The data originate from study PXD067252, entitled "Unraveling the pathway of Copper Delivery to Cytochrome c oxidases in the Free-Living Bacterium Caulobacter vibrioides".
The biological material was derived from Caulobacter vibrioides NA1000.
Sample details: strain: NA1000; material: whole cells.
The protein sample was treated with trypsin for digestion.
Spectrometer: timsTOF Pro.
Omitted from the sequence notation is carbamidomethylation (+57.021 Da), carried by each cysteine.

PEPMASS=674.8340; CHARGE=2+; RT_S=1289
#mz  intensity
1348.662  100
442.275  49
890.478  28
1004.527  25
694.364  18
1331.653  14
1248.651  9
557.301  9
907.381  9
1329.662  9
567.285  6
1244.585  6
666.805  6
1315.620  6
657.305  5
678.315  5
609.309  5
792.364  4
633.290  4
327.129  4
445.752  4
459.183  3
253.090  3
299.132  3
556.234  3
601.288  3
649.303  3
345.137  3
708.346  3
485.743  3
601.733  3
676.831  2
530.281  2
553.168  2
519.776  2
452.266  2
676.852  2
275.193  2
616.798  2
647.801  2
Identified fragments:
| m/z | ion |
|---|---|
| 1348.662 | p |
| 442.275 | y(4) |
| 890.478 | y(8) |
| 1004.527 | y(9) |
| 694.364 | y(6) |
| 557.301 | y(5) |
| 907.381 | b(8) |
| 567.285 | y(10)++ |
| 609.309 | y(11)-NH3++ |
| 792.364 | b(7) |
| 327.129 | b(3)-H2O |
| 445.752 | y(8)++ |
| 459.183 | b(4) |
| 253.090 | int HD |
| 556.234 | b(5) |
| 345.137 | b(3) |
ID: NTENPVHDPIGR
Chance of being right: 0.60
Alternative assignments: NTENPVHDPLGR - 0.35
Observed mass: 1347.653 Da